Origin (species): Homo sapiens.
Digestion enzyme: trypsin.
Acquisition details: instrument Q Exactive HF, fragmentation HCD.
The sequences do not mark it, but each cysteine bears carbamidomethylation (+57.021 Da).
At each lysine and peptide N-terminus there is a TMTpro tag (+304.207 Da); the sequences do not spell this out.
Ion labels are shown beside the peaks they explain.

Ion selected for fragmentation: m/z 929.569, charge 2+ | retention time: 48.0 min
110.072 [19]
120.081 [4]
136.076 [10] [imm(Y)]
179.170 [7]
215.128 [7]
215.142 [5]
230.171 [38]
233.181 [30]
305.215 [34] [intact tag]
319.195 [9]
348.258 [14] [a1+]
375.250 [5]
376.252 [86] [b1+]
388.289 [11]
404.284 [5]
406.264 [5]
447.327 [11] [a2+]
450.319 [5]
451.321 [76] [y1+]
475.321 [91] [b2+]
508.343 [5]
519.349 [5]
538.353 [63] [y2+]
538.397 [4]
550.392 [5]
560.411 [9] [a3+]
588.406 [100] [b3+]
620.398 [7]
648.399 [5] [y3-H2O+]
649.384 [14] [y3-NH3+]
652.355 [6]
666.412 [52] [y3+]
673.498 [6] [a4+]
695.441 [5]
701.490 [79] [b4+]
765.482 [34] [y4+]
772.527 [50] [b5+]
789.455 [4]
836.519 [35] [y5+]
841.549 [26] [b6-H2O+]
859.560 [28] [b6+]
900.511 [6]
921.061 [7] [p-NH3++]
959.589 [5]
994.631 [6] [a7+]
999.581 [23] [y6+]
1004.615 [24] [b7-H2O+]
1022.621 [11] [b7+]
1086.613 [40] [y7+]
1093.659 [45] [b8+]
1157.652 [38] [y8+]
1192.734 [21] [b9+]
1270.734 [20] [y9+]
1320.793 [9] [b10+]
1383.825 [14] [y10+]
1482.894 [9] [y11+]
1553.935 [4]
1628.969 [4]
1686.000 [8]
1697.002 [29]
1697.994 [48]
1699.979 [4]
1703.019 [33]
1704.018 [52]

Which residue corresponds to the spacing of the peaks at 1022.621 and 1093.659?
Difference 71.038, in line with alanine (A) (residue mass 71.037).

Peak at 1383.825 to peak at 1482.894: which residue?
Taking the difference yields 99.069, in agreement with valine (V), residue mass 99.068.

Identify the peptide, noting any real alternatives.
AVLLASYAVQSK [secure]

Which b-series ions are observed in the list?
b1, b2, b3, b4, b5, b6, b7, b8, b9 and b10.

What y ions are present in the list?
y1, y2, y3, y4, y5, y6, y7, y8, y9, y10 and y11.